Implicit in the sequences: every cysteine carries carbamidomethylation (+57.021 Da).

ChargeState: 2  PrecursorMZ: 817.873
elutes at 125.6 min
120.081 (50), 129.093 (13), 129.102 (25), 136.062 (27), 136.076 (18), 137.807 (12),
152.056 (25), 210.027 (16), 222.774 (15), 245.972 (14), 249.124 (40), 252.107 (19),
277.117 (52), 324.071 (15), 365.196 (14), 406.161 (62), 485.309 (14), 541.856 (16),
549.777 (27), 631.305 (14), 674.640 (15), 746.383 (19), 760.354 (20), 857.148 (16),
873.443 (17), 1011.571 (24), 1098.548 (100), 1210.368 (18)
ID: FEEMPQLESSFYK [high, 99%]
PTMs: none
Calculated mass: 1633.7334 Da
Share of listed intensity explained: 59%
Cleavages seen: 6 of 12
Neutral mass: 1633.731 Da
Order taken from the database: F1-E2, P5-Q6, S9-K13
Fragment annotation:
* 120.081 = Imm-F
* 129.102 = y1-H2O
* 136.076 = Imm-Y
* 249.124 = a2
* 277.117 = b2
* 406.161 = b3
* 549.777 = y9(2+)
* 631.305 = y5
* 760.354 = y6
* 873.443 = y7
* 1098.548 = y9

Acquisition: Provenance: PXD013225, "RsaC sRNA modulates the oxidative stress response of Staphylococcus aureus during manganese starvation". This one is from Staphylococcus aureus. Sample conditions: material: cytoplasmic proteins; method: label-free nanoLC-MS/MS. Cleaved with trypsin.